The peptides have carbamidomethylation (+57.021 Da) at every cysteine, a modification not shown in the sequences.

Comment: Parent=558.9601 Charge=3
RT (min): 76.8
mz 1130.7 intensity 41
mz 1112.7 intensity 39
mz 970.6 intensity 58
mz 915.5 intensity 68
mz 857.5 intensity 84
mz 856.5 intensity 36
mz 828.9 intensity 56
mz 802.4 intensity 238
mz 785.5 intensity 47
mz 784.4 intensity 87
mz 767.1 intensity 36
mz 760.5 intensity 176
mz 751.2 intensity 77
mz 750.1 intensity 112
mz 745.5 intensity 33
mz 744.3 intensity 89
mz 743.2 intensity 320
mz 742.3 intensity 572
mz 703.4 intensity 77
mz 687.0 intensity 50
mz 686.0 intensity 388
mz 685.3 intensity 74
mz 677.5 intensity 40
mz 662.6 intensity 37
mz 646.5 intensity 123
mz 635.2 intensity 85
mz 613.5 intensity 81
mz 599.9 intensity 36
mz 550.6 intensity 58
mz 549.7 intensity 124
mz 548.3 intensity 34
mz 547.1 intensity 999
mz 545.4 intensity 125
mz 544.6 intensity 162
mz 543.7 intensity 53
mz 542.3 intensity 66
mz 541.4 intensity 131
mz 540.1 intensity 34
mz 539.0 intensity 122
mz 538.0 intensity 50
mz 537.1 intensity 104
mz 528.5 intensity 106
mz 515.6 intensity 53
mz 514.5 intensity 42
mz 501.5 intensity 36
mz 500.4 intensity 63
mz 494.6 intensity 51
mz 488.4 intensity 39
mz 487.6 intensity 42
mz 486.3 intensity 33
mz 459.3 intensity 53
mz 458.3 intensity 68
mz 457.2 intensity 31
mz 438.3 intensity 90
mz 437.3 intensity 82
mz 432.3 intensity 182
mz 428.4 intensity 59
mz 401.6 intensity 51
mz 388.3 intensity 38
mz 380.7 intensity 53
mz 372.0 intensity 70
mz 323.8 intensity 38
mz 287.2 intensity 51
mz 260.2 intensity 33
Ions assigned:
686.0,y12-H2O++
802.4,b8
432.3,y3
760.5,y6
545.4,y4
646.5,y5
750.1,y13-H2O++
784.4,b8-H2O
437.3,y7++
613.5,b12-H2O++
703.4,b7
915.5,b9
380.7,y6++
287.2,b3
785.5,b8-H2O isotope
1130.7,b11
323.8,y5++
388.3,b4
Suggested sequence: TGQTADEVLNTLNK[+43.0058]K
Posterior probability: 0.90
Modifications: carbamylation on K14
Molecular formula: C69H119N21O27
Error: +0.0 ppm
Share of listed intensity explained: 30%
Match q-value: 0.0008
Taxon: Bacillus subtilis

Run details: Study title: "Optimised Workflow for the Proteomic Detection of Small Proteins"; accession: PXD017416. The sample originates from Bacillus subtilis subsp. subtilis str. 168. Experimental condition: strain: 168 trp+; material: cells; extract: Lys-C digest; method: LTQ Orbitrap Elite, CID. The data were collected using CID fragmentation. Fragment tolerance: 0.5 m/z.